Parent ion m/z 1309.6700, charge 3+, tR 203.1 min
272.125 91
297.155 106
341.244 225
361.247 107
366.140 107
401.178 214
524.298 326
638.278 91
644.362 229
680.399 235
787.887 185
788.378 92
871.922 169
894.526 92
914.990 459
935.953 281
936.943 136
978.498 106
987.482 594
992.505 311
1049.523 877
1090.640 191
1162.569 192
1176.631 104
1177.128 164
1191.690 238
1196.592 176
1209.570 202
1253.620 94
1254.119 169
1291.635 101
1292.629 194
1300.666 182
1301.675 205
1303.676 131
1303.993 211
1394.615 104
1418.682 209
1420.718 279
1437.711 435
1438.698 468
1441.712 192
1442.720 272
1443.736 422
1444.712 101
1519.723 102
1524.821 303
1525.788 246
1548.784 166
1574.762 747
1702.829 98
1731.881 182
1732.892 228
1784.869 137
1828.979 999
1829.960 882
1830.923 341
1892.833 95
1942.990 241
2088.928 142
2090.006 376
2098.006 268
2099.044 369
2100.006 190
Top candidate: REDYFGITNLVEHPAQLNPPVDNDTPVTLGVYLTK isolated at M+1 [good]
Modifications: none; Molecular formula: C177H273N45O56; Matched intensity: 52%; From protein: U4/U6 small nuclear ribonucleoprotein Prp3 (PRPF3, O43395); Species: Homo sapiens; Precursor neutral mass: 3925.988 Da (M+1 peak); Order not fixed by the main ion series: R1-D3, Y4-L10, V11-E12, P14-A15, P19-D22, N23-D24, P26-V27, T28-L29, G30-V31, L33-K35
Peaks accounted for: 361.247 = y3; 524.298 = y4; 680.399 = y6; 894.526 = y8; 1090.640 = y10; 1191.690 = y11; 1828.979 = y17; 914.990 = y17 2+; 1942.990 = y18; 1176.631 = y22 2+; 401.178 = b3; 1209.570 = b10; 1437.711 = b12; 1574.762 = b13; 787.887 = b13 2+; 871.922 = b15 2+; 935.953 = b16 2+; 992.505 = b17 2+; 2098.006 = b18; 1049.523 = b18 2+; 1253.620 = b22 2+; 1418.682 = b25 2+; 1300.666 = y24-H2O 2+; 1291.635 = b11-NH3; 1830.923 = b33-H2O 2+; 1303.676 = precursor-NH3 3+; 297.155 = internal PAQ; 638.278 = internal PPVDND; 1177.128 = y22 2+ 13C; 1254.119 = b22 2+ 13C; 1292.629 = b11-NH3 13C

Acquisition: The sample is from Homo sapiens. enzyme=trypsin. Acquired with HCD fragmentation.